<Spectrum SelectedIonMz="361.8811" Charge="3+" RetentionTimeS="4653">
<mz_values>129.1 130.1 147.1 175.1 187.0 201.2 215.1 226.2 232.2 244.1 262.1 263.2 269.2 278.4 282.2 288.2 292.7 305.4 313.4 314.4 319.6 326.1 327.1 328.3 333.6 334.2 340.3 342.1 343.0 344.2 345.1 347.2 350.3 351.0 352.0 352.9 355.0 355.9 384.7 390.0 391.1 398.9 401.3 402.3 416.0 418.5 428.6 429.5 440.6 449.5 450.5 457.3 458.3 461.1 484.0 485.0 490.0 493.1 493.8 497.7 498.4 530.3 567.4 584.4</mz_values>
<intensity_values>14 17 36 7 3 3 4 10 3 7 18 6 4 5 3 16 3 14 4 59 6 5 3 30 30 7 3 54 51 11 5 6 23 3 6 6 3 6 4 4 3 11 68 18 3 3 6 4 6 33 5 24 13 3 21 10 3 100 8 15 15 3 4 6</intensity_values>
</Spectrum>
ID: VSRNPELIR [99%]
PTMs: none
Chemical formula: C46H82N16O14
Precursor error: +1.7 ppm
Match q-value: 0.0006
From protein: 60S ribosomal protein L6 (KIW84_052090, A0A9D4WR70)
Species: Pisum sativum
Measured neutral mass: 1082.621 Da
Stretches of unproven order: R3-N4
Labelled peaks:
| m/z | ion |
|---|---|
| 175.1 | y1 |
| 187.0 | b2 |
| 288.2 | y2 |
| 314.4 | y5++ |
| 342.1 | b6++ |
| 398.9 | b7++ |
| 401.3 | y3 |
| 402.3 | y3 isotope |
| 449.5 | y7++ |
| 457.3 | b4 |
| 493.1 | y8++ |
| 530.3 | y4 |

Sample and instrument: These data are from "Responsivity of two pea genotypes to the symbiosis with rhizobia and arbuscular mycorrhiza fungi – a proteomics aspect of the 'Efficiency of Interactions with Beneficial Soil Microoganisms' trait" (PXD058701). Species: Lathyrus oleraceus. Sample details: strain: k-3358 (low responsive); material: root; treatment: Rhizobium leguminosarum bv. viciae RCAM 1026 + arbuscular mycorrhizal fungi; time: 4 weeks growth; medium: non-sterile soil. The digesting enzyme was trypsin. MS instrument: LTQ Orbitrap | fragmentation: CID. The fragment scans are low resolution (about ±0.5 m/z).